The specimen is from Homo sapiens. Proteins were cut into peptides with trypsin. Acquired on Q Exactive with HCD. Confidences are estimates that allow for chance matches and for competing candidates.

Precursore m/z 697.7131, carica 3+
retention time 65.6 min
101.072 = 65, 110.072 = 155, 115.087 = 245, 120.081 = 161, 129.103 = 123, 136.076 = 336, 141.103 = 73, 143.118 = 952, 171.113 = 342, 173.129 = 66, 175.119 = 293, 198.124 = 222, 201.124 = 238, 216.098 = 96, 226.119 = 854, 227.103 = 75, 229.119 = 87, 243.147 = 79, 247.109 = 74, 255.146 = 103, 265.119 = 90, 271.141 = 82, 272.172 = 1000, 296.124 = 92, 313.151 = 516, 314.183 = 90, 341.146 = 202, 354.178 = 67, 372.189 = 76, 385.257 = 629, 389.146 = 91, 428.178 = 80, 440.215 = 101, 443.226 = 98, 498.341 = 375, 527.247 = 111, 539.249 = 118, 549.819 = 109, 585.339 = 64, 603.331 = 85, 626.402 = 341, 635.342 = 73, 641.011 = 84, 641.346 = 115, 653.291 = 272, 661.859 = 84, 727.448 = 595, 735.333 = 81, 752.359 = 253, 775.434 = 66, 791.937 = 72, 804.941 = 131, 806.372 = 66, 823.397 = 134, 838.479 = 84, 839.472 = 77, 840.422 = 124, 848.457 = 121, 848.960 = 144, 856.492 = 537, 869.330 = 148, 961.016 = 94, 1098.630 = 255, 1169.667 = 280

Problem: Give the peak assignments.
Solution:
mz,ion
101.072,imm. Q
143.118,a2
171.113,b2
175.119,y1
198.124,internal PQ-CO
216.098,internal QS
226.119,internal PQ
227.103,internal PE
255.146,y2-NH3
272.172,y2
313.151,internal PQS
314.183,internal AK(gg)
341.146,internal PEN
354.178,internal K(gg)E-H2O
372.189,internal K(gg)E
385.257,y3
428.178,internal SPEN
440.215,internal PENV
443.226,internal AK(gg)E
498.341,y4
539.249,internal PQSPE
549.819,y8(2+)
585.339,y9(2+)
626.402,y5
641.011,y16(3+)
641.346,y16(3+) 13C
653.291,internal PQSPEN
727.448,y6
804.941,y13(2+)
806.372,b8-NH3
823.397,b8
838.479,y7-H2O
839.472,y7-NH3
848.457,y14(2+)
848.960,y14(2+) 13C
856.492,y7
961.016,y16(2+)
1098.630,y8
1169.667,y9

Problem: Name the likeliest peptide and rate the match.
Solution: AVPQSPENVAK(gg)ETQILPR (99%)